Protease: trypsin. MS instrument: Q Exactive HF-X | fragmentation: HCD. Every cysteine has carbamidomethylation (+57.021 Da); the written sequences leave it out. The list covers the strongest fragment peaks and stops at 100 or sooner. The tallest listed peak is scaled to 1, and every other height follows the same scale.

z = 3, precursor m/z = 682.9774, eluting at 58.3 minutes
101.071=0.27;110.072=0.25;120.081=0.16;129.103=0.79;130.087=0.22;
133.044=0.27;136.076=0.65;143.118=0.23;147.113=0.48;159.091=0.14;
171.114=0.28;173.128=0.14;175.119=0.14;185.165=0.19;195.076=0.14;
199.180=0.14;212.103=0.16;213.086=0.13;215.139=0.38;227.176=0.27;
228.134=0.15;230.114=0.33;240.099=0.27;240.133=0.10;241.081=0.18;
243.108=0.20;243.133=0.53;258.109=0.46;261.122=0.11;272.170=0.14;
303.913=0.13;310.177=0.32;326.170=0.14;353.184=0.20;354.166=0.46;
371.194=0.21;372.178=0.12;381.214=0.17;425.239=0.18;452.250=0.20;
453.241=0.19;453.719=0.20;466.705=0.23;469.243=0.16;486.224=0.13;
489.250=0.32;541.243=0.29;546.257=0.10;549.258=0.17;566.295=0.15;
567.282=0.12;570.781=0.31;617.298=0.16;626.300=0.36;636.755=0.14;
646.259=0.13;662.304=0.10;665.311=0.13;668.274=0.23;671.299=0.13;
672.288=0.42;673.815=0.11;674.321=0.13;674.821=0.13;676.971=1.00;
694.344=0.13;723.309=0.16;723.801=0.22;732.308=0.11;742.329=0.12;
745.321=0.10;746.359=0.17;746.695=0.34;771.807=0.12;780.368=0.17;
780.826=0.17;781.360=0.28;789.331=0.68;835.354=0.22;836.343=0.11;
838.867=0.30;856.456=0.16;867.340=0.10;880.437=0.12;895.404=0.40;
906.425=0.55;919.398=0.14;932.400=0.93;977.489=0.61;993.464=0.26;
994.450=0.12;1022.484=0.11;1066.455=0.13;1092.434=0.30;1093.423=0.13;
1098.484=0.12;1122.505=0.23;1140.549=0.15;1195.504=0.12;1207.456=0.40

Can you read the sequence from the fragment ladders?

Precursor (3+) at m/z 682.9774: neutral mass 2045.910 Da.

The y series is read from the C-terminus and starts from water plus a proton (19.018):
y1 147.113: +128.095 = K
y2 310.177: +163.064 = Y
y3 381.214: +71.037 = A
y4 541.243: +160.029 = C(+57.02)
y5 672.288: +131.045 = M
y6 835.354: +163.066 = Y
y7 932.400: +97.046 = P
y8 1092.434: +160.034 = C(+57.02)
y9 1207.456: +115.022 = D
Last y -> MH+ (whole peptide): 839.46 = residues not identified by this step

b ladder, read from the N-terminal end, beginning with a proton (1.007):
b2 258.109: +257.102 = a gap consistent with A + W, or C(+57.02) + P, or E + Q
b3 371.194: +113.085 = L/I

Joining the ladders at b 371.194 and y 1207.456: 469.27 = residues not identified by this step

Combined: {257.102}L{469.27}DCPYMCAYK. These steps give only the mass of each gap. L stands for leucine or isoleucine, which have the same mass.

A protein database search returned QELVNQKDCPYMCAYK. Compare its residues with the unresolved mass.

Gap 257.102 -> QE (257.101)
Gap 469.27 -> VNQK (469.265)
Whole peptide: calculated 2045.901 Da, measured 2045.910.

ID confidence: 99%
Interpreted peaks: 147.113 (y1), 310.177 (y2), 381.214 (y3), 541.243 (y4), 672.288 (y5), 835.354 (y6), 932.400 (y7), 466.705 (y7^2+), 1092.434 (y8), 1207.456 (y9), 668.274 (y10^2+), 732.308 (y11^2+), 789.331 (y12^2+), 838.867 (y13^2+), 895.404 (y14^2+), 258.109 (b2), 371.194 (b3), 129.103 (y1-H2O), 130.087 (y1-NH3), 723.309 (y11-H2O^2+), 723.801 (y11-NH3^2+), 780.826 (y12-NH3^2+), 240.099 (b2-H2O), 241.081 (b2-NH3), 353.184 (b3-H2O), 354.166 (b3-NH3), 452.250 (b4-H2O), 453.241 (b4-NH3), 566.295 (b5-H2O), 567.282 (b5-NH3), 469.243 (b8-H2O^2+), 1098.484 (b9-NH3), 549.258 (b9-H2O^2+), 745.321 (b12-NH3^2+), 101.071 (a1), 230.114 (a2), 676.971 (parent-H2O^3+), 215.139 (internal EL-CO), 243.108 (internal NQ), 243.133 (internal EL), 261.122 (internal PY), 133.044 (Imm-C(cam)), 136.076 (Imm-Y)